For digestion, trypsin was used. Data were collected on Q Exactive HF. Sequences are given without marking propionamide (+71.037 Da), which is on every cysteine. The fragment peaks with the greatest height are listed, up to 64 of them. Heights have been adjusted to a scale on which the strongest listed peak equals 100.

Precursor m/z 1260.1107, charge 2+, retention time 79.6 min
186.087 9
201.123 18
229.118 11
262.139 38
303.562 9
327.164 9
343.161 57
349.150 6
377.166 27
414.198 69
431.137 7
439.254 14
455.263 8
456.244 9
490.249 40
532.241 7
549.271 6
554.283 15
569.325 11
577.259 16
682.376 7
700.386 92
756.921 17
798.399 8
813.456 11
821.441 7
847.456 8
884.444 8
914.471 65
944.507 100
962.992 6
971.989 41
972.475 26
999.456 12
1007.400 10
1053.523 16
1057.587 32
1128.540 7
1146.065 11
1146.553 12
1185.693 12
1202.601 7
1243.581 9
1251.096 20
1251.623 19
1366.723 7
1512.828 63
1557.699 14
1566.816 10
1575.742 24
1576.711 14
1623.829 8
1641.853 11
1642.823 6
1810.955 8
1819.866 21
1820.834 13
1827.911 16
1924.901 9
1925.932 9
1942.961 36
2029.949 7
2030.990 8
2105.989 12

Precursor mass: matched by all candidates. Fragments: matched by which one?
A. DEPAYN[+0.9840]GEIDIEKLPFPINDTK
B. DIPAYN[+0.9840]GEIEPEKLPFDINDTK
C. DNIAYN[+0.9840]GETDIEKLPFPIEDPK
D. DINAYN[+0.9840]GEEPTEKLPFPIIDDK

D, which is DINAYN[+0.9840]GEEPTEKLPFPIIDDK. Ion types: b and y; matched: 1 for A, 3 for B, 12 for C and 26 for D.

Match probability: 0.99
Ion assignments: int NA 186.087; a2 201.123; b2 229.118; y2 262.139; b3 343.161; int NAY 349.150; y3 377.166; b4 414.198; int N[+0.9840]GEE 431.137; int PIID 439.254; int LPFP 455.263; int PTEK 456.244; y4 490.249; int PIIDD 554.283; int PTEKL 569.325; b5 577.259; y6-H2O 682.376; y6 700.386; y13++ 756.921; y14++ 821.441; y7 847.456; y16++ 914.471; y8 944.507; y17-H2O++ 962.992; y17++ 971.989; b9 1007.400; y18++ 1053.523; y9 1057.587; y20++ 1146.065; y10 1185.693; y21++ 1202.601; precursor-H2O++ 1251.096; y13 1512.828; b14-H2O 1557.699; y14 1641.853; b16 1819.866; y16 1827.911; y17-NH3 1925.932; y17 1942.961; b18 2029.949